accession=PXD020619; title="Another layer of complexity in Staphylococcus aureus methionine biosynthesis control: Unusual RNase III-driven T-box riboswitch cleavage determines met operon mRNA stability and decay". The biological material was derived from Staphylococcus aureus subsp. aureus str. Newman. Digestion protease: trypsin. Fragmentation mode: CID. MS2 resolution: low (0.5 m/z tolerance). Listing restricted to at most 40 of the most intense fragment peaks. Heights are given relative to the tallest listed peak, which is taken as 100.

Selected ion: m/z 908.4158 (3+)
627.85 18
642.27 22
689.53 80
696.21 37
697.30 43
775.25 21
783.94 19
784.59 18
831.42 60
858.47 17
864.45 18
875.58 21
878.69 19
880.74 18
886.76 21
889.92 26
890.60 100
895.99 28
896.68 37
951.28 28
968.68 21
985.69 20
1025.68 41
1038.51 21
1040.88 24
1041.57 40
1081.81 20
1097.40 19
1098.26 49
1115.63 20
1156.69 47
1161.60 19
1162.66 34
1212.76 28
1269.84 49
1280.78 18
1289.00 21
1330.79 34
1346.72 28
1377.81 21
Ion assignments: 642.27 -> b6; 689.53 -> y13^2+; 858.47 -> y8-NH3; 875.58 -> y8; 895.99 -> y16^2+; 968.68 -> b17^2+; 1025.68 -> b18^2+; 1038.51 -> y9; 1041.57 -> y18^2+; 1098.26 -> y19^2+; 1162.66 -> y20^2+; 1269.84 -> y22^2+; 1289.00 -> b23^2+; 1346.72 -> b11; 1377.81 -> y13
Rank 1: SPNTEIYQHEM(+15.99)PGGQYSNLSQQAK (0.95)
Elemental formula: C115H175N33O42S; Matched intensity: 40%; Backbone bonds with an ion: 11 of 23; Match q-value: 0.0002; Observed mass: 2722.226 Da